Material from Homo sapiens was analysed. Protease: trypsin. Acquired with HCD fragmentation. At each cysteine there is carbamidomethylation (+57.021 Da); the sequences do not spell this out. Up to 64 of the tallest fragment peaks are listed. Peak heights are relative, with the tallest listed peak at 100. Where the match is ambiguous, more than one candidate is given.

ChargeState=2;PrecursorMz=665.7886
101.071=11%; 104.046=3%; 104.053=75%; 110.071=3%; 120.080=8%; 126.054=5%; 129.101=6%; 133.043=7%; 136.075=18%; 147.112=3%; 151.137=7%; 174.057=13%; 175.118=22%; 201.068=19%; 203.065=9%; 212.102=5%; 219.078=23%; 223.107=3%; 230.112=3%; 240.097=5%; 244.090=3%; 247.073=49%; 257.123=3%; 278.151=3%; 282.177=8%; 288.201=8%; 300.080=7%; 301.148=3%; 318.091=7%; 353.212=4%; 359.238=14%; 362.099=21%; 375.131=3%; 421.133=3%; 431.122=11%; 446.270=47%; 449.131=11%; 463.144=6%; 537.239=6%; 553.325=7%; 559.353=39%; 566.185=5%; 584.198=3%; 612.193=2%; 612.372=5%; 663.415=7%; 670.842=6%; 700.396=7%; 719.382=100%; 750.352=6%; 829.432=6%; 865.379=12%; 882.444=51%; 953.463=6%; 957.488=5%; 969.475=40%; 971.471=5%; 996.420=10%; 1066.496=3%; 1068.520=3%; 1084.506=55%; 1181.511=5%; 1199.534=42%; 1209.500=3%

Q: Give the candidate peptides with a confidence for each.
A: MDDSYCLSALR (99%)

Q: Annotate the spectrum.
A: 104.053 immonium M | 133.043 immonium C(cam) | 136.075 immonium Y | 175.118 y1 | 203.065 int. DS | 219.078 a2 | 247.073 b2 | 288.201 y2 | 300.080 int. DDS-H2O | 318.091 int. DDS | 359.238 y3 | 362.099 b3 | 421.133 a4 | 431.122 b4-H2O | 446.270 y4 | 449.131 b4 | 559.353 y5 | 584.198 a5 | 612.193 b5 | 719.382 y6 | 882.444 y7 | 969.475 y8 | 1066.496 y9-H2O | 1084.506 y9 | 1181.511 y10-H2O | 1199.534 y10

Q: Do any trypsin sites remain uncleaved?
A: No missed sites.

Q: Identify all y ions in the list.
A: y1, y2, y3, y4, y5, y6, y7, y8, y9 and y10.

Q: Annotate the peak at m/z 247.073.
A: m/z 247.073, ion b2, the first 2 residues (MD), charge 1+.